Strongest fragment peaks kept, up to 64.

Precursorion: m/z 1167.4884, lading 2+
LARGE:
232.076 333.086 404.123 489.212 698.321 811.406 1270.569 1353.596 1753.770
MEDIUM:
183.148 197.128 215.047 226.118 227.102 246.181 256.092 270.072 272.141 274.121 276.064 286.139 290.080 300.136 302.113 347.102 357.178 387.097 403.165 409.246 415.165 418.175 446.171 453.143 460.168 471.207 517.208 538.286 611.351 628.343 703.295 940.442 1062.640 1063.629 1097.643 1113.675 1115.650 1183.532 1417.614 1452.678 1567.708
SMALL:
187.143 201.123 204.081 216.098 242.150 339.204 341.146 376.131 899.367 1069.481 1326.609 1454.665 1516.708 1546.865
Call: AC[+57.0215]DGIWDVM[+15.9949]SNEELC[+57.0215]EYVK, near certain
Error: -1.2 ppm | Explained intensity: 60% | Source protein: Protein phosphatase 1B (PPM1B, O75688) | Specificity: one end was not made by the enzyme
Marked peaks: 246.181 y2 +VK, 409.246 y3 +Y, 538.286 y4 +E, 698.321 y5 +C[+57.0215], 811.406 y6 +L, 940.442 y7 +E, 1069.481 y8 +E, 1183.532 y9 +N, 1270.569 y10 +S, 1417.614 y11 +M[+15.9949], 232.076 b2 +AC[+57.0215], 347.102 b3 +D, 404.123 b4 +G, 517.208 b5 +I, 703.295 b6 +W, 1353.596 y11-CH4SO, 1452.678 y12-CH4SO, 1753.770 y14-CH4SO, 899.367 b8-H2O, 204.081 a2, 376.131 a4, 489.212 a5, 286.139 internal-DGI, 333.086 internal-C[+57.0215]DG, 403.165 internal-ELC[+57.0215], 446.171 internal-C[+57.0215]DGI, 453.143 internal-C[+57.0215]EY, 460.168 internal-SNEE

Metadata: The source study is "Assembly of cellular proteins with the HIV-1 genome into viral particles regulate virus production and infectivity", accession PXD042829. Sample organism: Homo sapiens. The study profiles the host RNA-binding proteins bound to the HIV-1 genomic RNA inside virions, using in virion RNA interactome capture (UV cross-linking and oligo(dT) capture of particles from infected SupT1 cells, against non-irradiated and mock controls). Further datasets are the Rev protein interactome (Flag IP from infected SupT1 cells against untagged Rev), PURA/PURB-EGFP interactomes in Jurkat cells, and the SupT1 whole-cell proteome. Sample details: strain: SupT1; material: Flag immunoprecipitate from cell lysate. Enzyme used for proteolysis: trypsin. Measured on Q Exactive. Processing: isotope clusters collapsed and converted to charge 1; other peaks left as measured.